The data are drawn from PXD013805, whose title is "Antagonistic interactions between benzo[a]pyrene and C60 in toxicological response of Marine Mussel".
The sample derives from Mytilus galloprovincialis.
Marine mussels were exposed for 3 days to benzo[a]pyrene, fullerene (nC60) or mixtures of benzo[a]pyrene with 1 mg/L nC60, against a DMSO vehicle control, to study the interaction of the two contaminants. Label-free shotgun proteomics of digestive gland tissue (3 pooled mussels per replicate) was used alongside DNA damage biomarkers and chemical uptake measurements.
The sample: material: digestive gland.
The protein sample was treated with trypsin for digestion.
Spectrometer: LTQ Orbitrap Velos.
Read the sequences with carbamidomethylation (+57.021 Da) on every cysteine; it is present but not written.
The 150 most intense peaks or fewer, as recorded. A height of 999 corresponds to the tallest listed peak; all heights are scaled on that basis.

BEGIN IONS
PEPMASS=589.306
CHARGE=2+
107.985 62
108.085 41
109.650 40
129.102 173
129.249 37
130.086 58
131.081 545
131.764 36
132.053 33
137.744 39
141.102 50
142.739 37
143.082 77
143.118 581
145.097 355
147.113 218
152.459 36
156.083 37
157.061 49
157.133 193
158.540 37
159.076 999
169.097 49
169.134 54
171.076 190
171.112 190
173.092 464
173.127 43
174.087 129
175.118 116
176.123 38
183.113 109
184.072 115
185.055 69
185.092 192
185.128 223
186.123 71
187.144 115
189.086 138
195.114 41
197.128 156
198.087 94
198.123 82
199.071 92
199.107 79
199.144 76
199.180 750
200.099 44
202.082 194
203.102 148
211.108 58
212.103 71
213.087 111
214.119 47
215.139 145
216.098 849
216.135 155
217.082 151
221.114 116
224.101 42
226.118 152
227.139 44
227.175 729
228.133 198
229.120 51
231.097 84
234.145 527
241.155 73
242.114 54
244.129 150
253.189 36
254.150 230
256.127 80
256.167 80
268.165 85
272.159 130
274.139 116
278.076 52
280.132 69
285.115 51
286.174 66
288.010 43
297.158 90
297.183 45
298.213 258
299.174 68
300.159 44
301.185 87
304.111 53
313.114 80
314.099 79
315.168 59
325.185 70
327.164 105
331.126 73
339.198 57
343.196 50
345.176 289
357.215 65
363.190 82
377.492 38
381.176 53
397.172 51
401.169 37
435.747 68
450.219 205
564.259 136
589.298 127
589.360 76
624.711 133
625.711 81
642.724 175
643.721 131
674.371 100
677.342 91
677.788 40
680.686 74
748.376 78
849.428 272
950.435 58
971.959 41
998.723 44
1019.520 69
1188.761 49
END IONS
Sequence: SAGITALNSESK
Reliability: 99%
Mods: none
Monoisotopic mass: 1176.5986 Da
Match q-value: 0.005
Measured neutral mass: 1176.597 Da
Cleavage: one end was not made by the enzyme
Order not fixed by the main ion series: S1-A2
Peak labels: {"147.113": "y1", "234.145": "y2", "363.190": "y3", "450.219": "y4", "564.259": "y5", "677.342": "y6", "748.376": "y7", "849.428": "y8", "1019.520": "y10", "159.076": "b2", "216.098": "b3", "129.102": "y1-H2O", "130.086": "y1-NH3", "216.135": "y2-H2O", "345.176": "y3-H2O", "198.087": "b3-H2O", "131.081": "a2", "254.150": "int. GIT-H2O", "268.165": "int. ITA-H2O", "272.159": "int. GIT", "286.174": "int. ITA", "304.111": "int. SES", "313.114": "int. NSE-H2O", "315.168": "int. LNS", "331.126": "int. NSE", "343.196": "int. AGIT"}